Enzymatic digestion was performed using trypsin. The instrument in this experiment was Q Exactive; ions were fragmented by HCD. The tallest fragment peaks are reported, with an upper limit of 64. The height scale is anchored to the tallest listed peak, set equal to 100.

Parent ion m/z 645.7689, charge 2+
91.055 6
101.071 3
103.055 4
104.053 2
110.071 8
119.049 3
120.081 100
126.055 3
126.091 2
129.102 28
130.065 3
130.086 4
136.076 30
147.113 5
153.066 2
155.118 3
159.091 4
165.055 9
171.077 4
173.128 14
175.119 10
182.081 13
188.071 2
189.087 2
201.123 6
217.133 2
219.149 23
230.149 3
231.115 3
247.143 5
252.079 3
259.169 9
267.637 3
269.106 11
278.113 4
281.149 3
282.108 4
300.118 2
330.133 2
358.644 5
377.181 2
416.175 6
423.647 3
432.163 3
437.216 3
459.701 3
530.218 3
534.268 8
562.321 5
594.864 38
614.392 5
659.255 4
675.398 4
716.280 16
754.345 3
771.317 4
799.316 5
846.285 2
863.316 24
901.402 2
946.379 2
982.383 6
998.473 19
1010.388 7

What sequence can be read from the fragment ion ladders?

The precursor m/z of 645.7689 at charge 2+ translates to a neutral mass of 1289.523 Da.

b ions, from the N-terminus, starting at a proton (1.007):
b2 269.106: +268.099 = a gap that could be H + M
b3 416.175: +147.069 = F
b4 530.218: +114.043 = N
b5 659.255: +129.037 = E
b6 716.280: +57.025 = G
b7 863.316: +147.036 = M(+15.99)
b8 1010.388: +147.072 = F
Gap between the last b ion and the whole peptide (MH+, less water): 262.13 = a gap that could be V + Y

Reading, N- to C-terminus: [268.099]FNEGM[+15.9949]F[262.13] (unresolved stretches are given as masses).

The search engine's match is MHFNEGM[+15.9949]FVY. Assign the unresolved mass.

- MH: calculated 268.099, observed 268.099
- VY: calculated 262.132, observed 262.13
The whole peptide comes to 1289.521 Da, against 1289.523 measured.

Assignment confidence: firm
Matched peaks: M immonium = 104.053; H immonium = 110.071; F immonium = 120.081; Y immonium = 136.076; y1 = 182.081; int(FV-CO) = 219.149; int(FV) = 247.143; b2 = 269.106; y2 = 281.149; b5++ = 330.133; b6++ = 358.644; b3 = 416.175; b7-NH3++ = 423.647; b7++ = 432.163; b4 = 530.218; b5 = 659.255; b6 = 716.280; b7-CH4SO = 799.316; b7-NH3 = 846.285; b7 = 863.316; a8 = 982.383; b8 = 1010.388